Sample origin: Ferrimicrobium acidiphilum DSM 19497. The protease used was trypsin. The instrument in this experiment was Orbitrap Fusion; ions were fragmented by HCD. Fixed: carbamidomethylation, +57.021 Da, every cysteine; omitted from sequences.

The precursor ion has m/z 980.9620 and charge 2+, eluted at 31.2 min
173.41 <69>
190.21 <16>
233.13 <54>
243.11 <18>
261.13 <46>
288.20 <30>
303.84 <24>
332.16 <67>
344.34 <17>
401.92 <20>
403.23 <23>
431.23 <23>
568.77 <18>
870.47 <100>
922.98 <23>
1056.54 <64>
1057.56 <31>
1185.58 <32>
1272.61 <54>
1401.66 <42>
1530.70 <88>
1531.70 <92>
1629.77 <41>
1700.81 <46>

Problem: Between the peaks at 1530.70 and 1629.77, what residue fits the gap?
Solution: The step is 99.07; valine (V) has residue mass 99.07 and matches it.

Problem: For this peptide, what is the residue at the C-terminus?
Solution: R, that is, arginine.

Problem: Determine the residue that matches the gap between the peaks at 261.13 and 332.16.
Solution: That is a gap of 71.03, so it matches alanine (A) (residue mass 71.04).

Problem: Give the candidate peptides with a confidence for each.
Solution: M[Oxidation]IAVEESEGEPEQIDLR
Est. probability: 99%

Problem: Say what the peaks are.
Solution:
| m/z | ion |
|---|---|
| 233.13 | a2 |
| 261.13 | b2 |
| 288.20 | y2 |
| 332.16 | b3 |
| 403.23 | y3 |
| 870.47 | y7 |
| 1056.54 | y9 |
| 1185.58 | y10 |
| 1272.61 | y11 |
| 1401.66 | y12 |
| 1530.70 | y13 |
| 1531.70 | y13 M+1 |
| 1629.77 | y14 |
| 1700.81 | y15 |

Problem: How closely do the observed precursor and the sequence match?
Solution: A theoretical m/z of 980.9620 puts the error at 0.0 ppm.

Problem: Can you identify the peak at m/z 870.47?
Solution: The m/z 870.47 peak is y7, meaning the last 7 residues (PEQIDLR), charge 1+.